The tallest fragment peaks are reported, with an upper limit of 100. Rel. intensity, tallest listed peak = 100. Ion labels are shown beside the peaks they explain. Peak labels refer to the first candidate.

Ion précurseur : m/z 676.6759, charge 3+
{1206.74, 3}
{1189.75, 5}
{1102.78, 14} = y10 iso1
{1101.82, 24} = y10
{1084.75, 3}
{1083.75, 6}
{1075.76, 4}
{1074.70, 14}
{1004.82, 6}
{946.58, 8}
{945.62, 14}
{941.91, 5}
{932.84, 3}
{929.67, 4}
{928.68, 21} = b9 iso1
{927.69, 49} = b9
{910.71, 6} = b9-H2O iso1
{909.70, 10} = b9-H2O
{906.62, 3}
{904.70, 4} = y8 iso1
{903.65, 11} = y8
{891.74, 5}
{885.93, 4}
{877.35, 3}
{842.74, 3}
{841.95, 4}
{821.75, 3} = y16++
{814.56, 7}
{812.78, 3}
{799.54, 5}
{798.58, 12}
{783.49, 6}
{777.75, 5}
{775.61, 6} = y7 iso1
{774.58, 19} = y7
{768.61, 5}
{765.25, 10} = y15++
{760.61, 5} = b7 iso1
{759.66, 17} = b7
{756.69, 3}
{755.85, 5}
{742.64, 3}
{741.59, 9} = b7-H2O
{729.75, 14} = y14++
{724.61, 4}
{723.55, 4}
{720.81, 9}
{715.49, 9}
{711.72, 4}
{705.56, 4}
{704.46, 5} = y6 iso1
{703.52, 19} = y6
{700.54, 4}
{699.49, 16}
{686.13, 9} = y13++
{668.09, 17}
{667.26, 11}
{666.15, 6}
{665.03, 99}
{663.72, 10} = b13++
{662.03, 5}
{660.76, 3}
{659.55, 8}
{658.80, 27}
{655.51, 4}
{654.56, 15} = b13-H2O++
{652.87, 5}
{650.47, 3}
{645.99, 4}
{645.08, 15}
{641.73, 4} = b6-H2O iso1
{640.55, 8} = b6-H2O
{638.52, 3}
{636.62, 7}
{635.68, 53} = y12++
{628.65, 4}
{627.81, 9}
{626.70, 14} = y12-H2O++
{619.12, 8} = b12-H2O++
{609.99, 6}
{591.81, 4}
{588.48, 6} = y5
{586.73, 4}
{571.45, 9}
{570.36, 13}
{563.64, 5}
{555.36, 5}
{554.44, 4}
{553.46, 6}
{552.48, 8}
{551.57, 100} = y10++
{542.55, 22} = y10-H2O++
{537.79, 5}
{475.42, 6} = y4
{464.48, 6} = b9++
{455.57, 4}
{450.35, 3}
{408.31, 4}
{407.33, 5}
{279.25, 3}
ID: EKELASTPAPTEADLEQAK
Probability correct: 99%
Share of listed intensity explained: 49% | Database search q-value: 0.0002

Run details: The biological source of the sample is Selaginella moellendorffii. The protein sample was treated with trypsin for digestion. The instrument was Orbitrap Fusion Lumos. Fragment tolerance: 0.5 m/z.